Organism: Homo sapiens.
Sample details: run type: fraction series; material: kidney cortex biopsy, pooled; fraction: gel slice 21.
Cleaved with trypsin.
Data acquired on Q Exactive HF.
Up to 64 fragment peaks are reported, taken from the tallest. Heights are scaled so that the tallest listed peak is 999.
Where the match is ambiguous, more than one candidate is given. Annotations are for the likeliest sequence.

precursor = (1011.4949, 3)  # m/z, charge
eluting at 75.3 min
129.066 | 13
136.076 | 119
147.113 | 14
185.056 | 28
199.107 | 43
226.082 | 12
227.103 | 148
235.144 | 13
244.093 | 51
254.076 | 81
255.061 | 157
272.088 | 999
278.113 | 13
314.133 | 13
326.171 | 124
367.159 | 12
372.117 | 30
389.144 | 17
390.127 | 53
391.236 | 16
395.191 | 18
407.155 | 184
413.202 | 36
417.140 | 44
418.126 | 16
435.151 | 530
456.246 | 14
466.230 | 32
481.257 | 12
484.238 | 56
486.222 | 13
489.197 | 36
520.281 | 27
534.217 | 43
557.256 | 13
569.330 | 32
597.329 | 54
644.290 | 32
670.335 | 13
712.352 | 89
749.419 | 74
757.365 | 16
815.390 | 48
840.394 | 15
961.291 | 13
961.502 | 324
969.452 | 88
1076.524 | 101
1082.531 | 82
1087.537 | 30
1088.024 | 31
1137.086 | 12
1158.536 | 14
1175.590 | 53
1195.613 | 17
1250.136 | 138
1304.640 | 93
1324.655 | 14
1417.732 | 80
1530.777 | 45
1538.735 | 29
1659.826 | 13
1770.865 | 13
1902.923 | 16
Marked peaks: y1 = 147.11 | y3 = 391.24 | y4 = 520.28 | y6 = 749.42 | y8 = 961.50 | y8++ = 481.26 | y9 = 1076.52 | y10 = 1175.59 | y11 = 1304.64 | y12 = 1417.73 | y14 = 1659.83 | y16 = 1902.92 | y19++ = 1087.54 | y20++ = 1137.09 | y22++ = 1250.14 | b2 = 272.09 | b3 = 435.15 | b4 = 534.22 | y15-NH3 = 1770.87 | b2-H2O = 254.08 | b2-NH3 = 255.06 | b3-H2O = 417.14 | b3-NH3 = 418.13 | a2 = 244.09 | a3 = 407.16 | internal PE-CO = 199.11 | internal PE = 227.10 | internal NY = 278.11 | internal PDT = 314.13 | internal VPE = 326.17 | internal PEVS = 413.20 | internal PEVSA = 484.24 | internal LDQE = 486.22 | immonium Y = 136.08
ID: [Acetyl]-DNYVPEVSALDQEIIEVDPDTKEMLK 75%; alternatively other 25%